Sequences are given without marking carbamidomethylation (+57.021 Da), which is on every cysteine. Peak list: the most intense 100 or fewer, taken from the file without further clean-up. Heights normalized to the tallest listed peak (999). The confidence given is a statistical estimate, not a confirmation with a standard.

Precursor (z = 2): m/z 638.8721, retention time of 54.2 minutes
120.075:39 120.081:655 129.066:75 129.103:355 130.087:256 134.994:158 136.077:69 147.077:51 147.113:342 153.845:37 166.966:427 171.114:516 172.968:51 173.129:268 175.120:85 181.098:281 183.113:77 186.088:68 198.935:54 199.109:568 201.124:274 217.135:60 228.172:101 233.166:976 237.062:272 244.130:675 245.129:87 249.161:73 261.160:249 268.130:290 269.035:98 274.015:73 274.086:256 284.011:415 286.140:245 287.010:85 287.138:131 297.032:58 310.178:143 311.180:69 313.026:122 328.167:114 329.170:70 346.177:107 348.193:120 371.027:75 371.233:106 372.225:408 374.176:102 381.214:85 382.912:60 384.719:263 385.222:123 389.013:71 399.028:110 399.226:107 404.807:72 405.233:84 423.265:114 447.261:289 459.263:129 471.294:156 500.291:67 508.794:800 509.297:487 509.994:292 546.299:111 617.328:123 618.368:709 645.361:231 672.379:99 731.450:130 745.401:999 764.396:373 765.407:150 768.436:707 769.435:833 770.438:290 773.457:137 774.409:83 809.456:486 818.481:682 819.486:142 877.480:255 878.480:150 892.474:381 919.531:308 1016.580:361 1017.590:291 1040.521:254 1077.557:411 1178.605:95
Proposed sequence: FIPTSIFVKPQ
Match probability: 99%
Chemical formula: C63H97N13O15
Theoretical neutral mass: 1275.7227 Da
Mass error: +5.4 ppm
Explained intensity: 39%
Bonds covered: 9 of 10
Order not shown by the fragments: F1-I2
Assigned peaks:
- imm F, 120.081
- y1-H2O, 129.066
- y1, 147.077
- a2, 233.166
- y2, 244.130
- b2, 261.160
- int PTS-H2O, 268.130
- int PTS, 286.140
- int SIF, 348.193
- y3, 372.225
- int IPTS, 399.226
- int SIFV, 447.261
- b4, 459.263
- y4, 471.294
- y9²⁺, 508.794
- y9²⁺ 13C, 509.297
- b5, 546.299
- y5, 618.368
- int PTSIFV, 645.361
- y6, 731.450
- y7, 818.481
- y7 13C, 819.486
- y8, 919.531
- y9, 1016.580
- y9 13C, 1017.590

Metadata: In terms of species, the sample is from Homo sapiens. Fragmentation | HCD.